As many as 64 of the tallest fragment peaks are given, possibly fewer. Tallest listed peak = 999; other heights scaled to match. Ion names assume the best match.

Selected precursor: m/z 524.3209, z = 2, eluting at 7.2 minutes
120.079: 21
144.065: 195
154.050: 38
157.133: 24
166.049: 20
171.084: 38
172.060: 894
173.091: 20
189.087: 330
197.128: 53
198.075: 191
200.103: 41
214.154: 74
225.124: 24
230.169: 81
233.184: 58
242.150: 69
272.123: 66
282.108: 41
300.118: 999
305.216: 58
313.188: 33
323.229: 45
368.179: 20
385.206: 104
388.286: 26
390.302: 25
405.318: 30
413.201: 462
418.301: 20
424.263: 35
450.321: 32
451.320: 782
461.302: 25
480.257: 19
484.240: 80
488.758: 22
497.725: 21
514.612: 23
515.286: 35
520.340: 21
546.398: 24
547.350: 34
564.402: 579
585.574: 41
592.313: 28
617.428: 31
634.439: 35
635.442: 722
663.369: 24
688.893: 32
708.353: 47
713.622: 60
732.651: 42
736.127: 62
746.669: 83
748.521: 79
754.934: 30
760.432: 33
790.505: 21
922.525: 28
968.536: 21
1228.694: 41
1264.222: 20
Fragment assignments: b_3 (300.118), b_1 (172.060), y_1 (451.320), y_3 (635.442), y_2 (564.402), b_4 (413.201), a_1 (144.065), a_4 (385.206), b_5 (484.240), y_4 (748.521), GAL internal (242.150), a_3 (272.123), intact tag (305.216), b_3-H2O (282.108), GALA internal (313.188), y_3-H2O (617.428)
Potential peptides:
1. (ac)-EGALALK(tmtpro), leaning, 70%
2. (ac)-EGAALLK(tmtpro), doubtful, 5%
3. none of these, doubtful, 25%
Two adjacent residues could be the other way round.

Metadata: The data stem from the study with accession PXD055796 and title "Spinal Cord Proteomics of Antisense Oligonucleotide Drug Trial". The biological material was derived from Homo sapiens. Recorded for this sample: run type: fraction series; material: spinal cord tissue; extract: high-pH reversed-phase peptide fraction; fraction: 58. The proteins had been digested by trypsin. Acquisition details: instrument Orbitrap Astral, fragmentation HCD.